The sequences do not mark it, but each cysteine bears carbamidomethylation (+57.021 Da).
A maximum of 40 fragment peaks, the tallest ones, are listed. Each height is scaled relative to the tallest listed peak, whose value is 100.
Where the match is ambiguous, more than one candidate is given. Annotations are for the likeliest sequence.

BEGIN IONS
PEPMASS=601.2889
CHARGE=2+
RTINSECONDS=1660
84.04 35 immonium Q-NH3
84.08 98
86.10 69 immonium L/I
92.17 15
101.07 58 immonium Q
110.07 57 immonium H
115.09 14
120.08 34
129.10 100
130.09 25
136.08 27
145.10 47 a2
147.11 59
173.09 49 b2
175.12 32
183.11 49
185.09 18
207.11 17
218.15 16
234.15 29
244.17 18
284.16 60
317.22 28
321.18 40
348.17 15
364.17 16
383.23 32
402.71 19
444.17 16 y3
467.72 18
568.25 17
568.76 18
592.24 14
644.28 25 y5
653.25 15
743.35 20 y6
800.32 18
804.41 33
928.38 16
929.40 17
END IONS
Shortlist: {"TAAGSAVSICQH": "60%", "QMHPDTGISSK via the M+1 peak": "20%"}
The evidence is split between these peptides.
Observed mass: 1200.563 Da

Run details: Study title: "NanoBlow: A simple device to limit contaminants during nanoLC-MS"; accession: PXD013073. Species of origin: Mus musculus. Digestion protease: trypsin. Mass spectrometer Q Exactive, fragmentation HCD.